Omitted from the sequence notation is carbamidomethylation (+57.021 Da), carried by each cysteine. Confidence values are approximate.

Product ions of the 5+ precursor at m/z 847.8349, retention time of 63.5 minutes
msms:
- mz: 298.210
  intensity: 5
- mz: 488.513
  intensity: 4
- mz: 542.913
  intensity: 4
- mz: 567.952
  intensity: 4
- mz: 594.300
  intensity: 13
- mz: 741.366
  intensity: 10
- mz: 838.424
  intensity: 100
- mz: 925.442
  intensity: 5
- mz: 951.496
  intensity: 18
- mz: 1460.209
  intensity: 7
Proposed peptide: ALLQLAMEHEIHHKGNLFVYVREMGHTELPFYQQR [60%]
Measured neutral mass: 4234.138 Da
Assignments:
298.21 b3
594.30 y4
741.37 y5
838.42 y6
951.50 y7

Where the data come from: Proteomics-type runs of Bacillus samples. The sample was digested using trypsin.